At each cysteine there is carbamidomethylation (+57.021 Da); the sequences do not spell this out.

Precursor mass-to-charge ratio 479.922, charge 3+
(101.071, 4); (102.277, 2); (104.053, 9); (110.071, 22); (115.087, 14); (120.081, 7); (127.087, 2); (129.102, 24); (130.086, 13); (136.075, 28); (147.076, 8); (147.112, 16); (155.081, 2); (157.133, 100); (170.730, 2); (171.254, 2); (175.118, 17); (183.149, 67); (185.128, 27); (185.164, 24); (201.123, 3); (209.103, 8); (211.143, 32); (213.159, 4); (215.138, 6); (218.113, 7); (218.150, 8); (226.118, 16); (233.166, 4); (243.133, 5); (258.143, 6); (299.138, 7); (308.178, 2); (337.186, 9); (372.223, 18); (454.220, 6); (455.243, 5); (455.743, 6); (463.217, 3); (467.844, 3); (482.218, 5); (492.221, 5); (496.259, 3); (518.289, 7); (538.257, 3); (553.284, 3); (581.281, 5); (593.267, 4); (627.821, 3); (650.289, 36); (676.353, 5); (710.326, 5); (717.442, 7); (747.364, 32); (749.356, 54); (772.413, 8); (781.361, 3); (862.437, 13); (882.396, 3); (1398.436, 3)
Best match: AIAAMAHVEATPQK (fairly high)
PTMs: none
Explained intensity: 33%
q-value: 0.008
Precursor neutral mass: 1436.744 Da
Residues whose order the peaks leave open: A1-I2, A3-A6, V8-T11, P12-Q13
Explained peaks: 147.112 = y1; 372.223 = y3; 772.413 = y7; 455.243 = y8(2+); 185.128 = b2; 129.102 = y1-H2O; 130.086 = y1-NH3; 258.143 = y2-NH3; 157.133 = a2; 101.071 = imm(Q); 104.053 = imm(M); 110.071 = imm(H)

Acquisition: Digestion enzyme: trypsin. Acquisition was done on Q Exactive. Fragment peaks have been charge-reduced to 1+ wherever their charge could be determined.